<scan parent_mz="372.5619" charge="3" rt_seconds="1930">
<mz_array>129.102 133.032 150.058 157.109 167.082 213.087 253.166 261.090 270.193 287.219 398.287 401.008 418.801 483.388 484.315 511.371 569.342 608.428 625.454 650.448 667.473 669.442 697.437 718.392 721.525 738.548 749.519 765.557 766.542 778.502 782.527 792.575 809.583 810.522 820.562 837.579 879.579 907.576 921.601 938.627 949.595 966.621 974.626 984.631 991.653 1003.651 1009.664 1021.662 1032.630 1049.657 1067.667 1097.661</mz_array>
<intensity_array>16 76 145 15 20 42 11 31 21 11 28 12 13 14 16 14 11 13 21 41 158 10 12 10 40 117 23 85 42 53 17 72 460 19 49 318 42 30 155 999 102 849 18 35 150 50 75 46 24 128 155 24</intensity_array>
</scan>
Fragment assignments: y1 at 150.058; y6 at 718.392; b2 at 270.193; b3 at 398.287; b4 at 511.371; b5 at 667.473; b6 at 766.542; b7 at 837.579; b8 at 966.621; y2-H2O at 261.090; b2-NH3 at 253.166; b5-NH3 at 650.448; b6-NH3 at 749.519; b8-NH3 at 949.595; a6 at 738.548; a7 at 809.583; a8 at 938.627
Peptide: RLKLRVAEM (99%)
Formula: C48H90N16O12S
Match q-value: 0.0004
Protein match: Plectin (PLEC, Q15149)
Order not fixed by the main ion series: R1-L2

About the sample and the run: This sample is of Homo sapiens origin. No digest: the peptides were measured without adding a protease. Mass spectrometer: Orbitrap Fusion Lumos.